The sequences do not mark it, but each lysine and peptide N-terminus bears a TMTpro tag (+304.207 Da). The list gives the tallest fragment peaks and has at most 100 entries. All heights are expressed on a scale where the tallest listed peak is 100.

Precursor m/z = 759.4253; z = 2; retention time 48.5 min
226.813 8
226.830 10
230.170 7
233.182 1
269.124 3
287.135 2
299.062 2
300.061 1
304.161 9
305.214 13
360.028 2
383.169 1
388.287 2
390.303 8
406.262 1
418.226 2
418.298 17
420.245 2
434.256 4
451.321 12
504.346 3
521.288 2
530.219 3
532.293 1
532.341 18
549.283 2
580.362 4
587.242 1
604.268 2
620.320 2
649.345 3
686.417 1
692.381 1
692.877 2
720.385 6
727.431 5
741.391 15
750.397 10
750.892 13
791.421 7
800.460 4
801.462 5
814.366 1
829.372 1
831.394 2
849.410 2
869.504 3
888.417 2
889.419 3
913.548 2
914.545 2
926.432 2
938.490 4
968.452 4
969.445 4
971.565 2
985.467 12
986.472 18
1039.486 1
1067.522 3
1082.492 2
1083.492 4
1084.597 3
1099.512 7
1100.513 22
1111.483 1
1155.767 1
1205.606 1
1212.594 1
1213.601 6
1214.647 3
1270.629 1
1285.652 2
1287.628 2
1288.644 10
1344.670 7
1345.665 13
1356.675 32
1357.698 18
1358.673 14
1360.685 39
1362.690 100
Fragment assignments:
305.214: cleaved tag
406.262: a(1)
434.256: b(1)
451.321: y(1)
521.288: b(2)
580.362: y(2)
649.345: b(3)
720.385: b(4)
727.431: y(3)
791.421: b(5)
869.504: y(5)
938.490: b(6)
1084.597: y(7)
Best candidate: ESQAAFEK (0.90)
Mods: only the fixed ones
Formula: C55[13C]14H110N12[15N]4O21
Error: -1.5 ppm
Bond coverage: 7 of 7
Organism: Bdellovibrio bacteriovorus
Neutral mass: 1516.836 Da
Order not fixed by the main ion series: none
Probably mixed in: INPGNIGNEER (2+), giving y(2) 304.161, b(2) 532.341, y(5) 604.268, b(4) 686.417, b(5) 800.460, y(7) 831.394, y(8) 888.417, b(6) 913.548, y(9) 985.467, y(10) 1099.512

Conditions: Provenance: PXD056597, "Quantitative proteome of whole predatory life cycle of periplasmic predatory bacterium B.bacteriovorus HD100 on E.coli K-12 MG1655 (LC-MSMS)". Sample organism: Bdellovibrio bacteriovorus HD100. The sample: strain: HD100 and K-12 MG1655; material: cell pellet; genotype: wild type; medium: Ca/HEPES buffer. Digest: trypsin. Instrument of acquisition: Orbitrap Fusion Lumos.